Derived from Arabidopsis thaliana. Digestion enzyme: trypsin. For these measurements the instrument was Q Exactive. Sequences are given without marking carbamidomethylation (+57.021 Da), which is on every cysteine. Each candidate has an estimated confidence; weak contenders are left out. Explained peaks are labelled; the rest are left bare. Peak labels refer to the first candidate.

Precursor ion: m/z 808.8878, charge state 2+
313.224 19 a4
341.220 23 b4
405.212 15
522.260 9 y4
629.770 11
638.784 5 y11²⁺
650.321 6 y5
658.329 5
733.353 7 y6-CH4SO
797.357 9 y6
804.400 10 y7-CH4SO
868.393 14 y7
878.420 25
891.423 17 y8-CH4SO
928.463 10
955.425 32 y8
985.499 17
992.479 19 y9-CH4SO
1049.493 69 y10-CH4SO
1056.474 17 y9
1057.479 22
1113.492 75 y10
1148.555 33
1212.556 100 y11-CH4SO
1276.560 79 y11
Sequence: AVAVYGTSAM[Oxidation]QEM[Oxidation]VK, almost certain, 99%
Molecular formula: C68H113N17O24S2; Theoretical neutral mass: 1615.7586 Da; Precursor error: +1.5 ppm; Explained intensity: 79%; Cleavages seen: 8 of 14; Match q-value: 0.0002; Neutral mass: 1615.761 Da; Order taken from the database: A1-V4, E12-K15